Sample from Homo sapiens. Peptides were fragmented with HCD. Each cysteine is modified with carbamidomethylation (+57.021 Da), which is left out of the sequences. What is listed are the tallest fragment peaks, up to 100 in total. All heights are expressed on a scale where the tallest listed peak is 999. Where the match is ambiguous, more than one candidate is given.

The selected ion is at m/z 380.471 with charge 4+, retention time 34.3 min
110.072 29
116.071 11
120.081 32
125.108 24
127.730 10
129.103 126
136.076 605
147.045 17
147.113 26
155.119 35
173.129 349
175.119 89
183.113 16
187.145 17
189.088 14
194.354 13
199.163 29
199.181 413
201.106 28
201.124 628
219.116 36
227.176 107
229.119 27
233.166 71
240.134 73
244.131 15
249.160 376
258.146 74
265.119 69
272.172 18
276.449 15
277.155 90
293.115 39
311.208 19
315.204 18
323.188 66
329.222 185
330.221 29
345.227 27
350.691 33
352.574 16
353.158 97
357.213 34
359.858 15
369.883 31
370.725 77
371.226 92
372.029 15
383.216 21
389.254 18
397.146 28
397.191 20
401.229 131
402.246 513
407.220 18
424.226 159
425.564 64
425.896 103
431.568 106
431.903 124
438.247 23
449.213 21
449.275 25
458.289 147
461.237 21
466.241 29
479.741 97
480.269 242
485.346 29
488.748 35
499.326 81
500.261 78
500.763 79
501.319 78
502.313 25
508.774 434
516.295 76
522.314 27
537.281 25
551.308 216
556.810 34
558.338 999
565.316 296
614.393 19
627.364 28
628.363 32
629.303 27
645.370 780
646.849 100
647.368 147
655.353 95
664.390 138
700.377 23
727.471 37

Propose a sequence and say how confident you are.
- LIYLTNHIAPHAR (0.99)

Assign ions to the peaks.
ion	m/z
imm. Y	136.076
y9^2	508.774
a2	199.181
y10^2	565.316
y4	480.269
y5	551.308
y6-NH3	647.368
y6	664.390
y7^2	401.229
y11^3 13C	431.903
b2	227.176
y11^3	431.568
y11^2	646.849
int TNH	353.158
y1	175.119
y9-NH3^2 13C	500.763
y9-NH3^2	500.261
int LTNH	466.241
imm. H	110.072
y3	383.216